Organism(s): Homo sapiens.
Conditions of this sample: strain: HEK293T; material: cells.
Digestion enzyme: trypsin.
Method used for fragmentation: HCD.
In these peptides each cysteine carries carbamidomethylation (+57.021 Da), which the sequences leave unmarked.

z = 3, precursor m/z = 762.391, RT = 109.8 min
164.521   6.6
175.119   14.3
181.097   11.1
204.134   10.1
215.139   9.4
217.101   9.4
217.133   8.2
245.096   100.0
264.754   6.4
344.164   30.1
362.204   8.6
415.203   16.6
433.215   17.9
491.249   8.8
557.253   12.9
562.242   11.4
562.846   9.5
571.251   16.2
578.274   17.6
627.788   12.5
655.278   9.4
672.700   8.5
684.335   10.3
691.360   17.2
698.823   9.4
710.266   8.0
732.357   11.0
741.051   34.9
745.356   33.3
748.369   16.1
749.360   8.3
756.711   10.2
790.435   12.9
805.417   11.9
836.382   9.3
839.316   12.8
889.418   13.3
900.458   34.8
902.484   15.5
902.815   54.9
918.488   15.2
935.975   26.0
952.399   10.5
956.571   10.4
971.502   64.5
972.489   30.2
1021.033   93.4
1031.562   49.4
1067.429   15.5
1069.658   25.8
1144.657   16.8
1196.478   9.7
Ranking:
1. PM[+15.9949]VAATSENSHLLQVLSESAGK (99%)
Cleavages seen: 13 of 21; Protein match: G patch domain-containing protein 1 (GPATCH1, Q9BRR8); Protein positions: 379-400; Species: Homo sapiens; Observed mass: 2284.151 Da; Residues whose order the peaks leave open: P1-M2, T6-H11, S19-A20, G21-K22
Explained peaks: b2-CH4SO at 181.097, y2 at 204.134, a2 at 217.101, b2 at 245.096, b3 at 344.164, y4 at 362.204, b4 at 415.203, y5 at 491.249, b11-H2O++ at 562.242, b11++ at 571.251, y6 at 578.274, b12++ at 627.788, b13++ at 684.335, y7 at 691.360, precursor-CH4SO+++ at 741.051, b14++ at 748.369, precursor-NH3+++ at 756.711, y8 at 790.435, y17++ at 900.458, y9 at 918.488, y18++ at 935.975, y19++ at 971.502, y20++ at 1021.033, y10 at 1031.562, y11 at 1144.657